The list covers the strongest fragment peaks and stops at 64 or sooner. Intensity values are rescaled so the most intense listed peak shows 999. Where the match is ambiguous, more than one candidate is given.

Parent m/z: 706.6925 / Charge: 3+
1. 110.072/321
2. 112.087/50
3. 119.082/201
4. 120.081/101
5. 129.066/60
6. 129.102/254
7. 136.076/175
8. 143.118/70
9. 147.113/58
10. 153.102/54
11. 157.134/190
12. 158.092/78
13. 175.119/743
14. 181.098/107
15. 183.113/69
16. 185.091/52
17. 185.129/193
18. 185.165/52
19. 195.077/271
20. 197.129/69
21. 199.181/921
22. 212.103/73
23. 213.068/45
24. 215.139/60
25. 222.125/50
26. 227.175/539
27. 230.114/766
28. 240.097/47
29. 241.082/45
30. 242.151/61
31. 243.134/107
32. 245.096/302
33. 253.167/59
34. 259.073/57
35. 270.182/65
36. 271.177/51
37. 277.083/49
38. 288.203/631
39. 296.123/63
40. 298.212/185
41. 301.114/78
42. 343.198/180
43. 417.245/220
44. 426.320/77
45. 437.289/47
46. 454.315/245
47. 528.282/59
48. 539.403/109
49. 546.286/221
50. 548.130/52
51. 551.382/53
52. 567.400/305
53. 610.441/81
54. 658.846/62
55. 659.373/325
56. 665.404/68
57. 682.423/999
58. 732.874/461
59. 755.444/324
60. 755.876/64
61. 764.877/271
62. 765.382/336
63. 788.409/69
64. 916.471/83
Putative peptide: RLLALDPM[Oxidation]M[Oxidation]EQEIEEIR, high
PTMs: oxidation on M8 and oxidation on M9
Bond coverage: 10 of 16
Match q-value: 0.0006
Protein's organism: Homo sapiens
Residues the ladder does not order: R1-A4, P7-E10
Matched peaks: 112.09 [immonium R-NH3] | 158.09 [y1-NH3] | 175.12 [y1] | 253.17 [b2-NH3] | 271.18 [y2-NH3] | 288.20 [y2] | 298.21 [int LLA] | 417.25 [y3] | 426.32 [a4] | 437.29 [b4-NH3] | 454.32 [b4] | 528.28 [y4-H2O] | 539.40 [a5] | 546.29 [y4] | 567.40 [b5] | 659.37 [y5] | 665.40 [b6-NH3] | 682.42 [b6] | 788.41 [y6] | 916.47 [y7]

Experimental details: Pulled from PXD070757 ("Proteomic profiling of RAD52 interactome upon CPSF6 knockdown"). Species sampled: Homo sapiens. Experimental condition: strain: HEK293T; material: cells; genotype: control shRNA; extract: anti-FLAG immunoprecipitation. Protease used: trypsin. For these measurements the instrument was Q Exactive and fragmentation was done by HCD.